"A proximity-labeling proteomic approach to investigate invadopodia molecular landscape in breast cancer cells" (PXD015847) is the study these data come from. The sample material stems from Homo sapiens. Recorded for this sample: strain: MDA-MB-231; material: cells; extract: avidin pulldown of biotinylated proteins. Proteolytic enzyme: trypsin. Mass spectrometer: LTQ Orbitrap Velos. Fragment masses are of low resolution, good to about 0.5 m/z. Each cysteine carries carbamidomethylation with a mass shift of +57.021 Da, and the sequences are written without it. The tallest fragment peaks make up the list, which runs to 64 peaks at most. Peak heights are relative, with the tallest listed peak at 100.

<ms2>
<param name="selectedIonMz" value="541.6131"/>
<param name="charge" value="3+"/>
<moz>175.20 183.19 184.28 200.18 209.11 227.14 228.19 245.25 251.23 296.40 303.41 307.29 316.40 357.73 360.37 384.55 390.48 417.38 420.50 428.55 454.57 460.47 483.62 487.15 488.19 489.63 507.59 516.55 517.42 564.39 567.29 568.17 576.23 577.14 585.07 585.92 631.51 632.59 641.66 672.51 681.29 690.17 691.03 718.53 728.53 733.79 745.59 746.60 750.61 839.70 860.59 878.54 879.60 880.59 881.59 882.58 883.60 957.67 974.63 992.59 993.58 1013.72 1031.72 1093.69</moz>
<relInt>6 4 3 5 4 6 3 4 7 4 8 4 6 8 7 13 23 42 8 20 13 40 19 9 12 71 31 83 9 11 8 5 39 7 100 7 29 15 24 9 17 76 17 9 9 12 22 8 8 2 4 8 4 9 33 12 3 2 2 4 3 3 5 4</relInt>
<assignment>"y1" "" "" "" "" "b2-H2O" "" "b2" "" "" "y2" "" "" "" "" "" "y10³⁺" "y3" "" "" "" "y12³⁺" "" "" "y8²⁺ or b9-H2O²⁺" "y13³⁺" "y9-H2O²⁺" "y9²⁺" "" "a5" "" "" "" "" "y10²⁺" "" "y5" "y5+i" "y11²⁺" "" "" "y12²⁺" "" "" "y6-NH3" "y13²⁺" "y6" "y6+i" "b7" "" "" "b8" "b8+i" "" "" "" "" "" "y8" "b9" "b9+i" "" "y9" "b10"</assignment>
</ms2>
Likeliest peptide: (fo)-ESPLHGTQNTINKR, 0.80 or ES(fo)PLHGTQNTINKR, 0.05
These differ only in where the modification sits.
Source protein: Avidin (AVD, P02701)
Location: 70-83
Protein's organism: Gallus gallus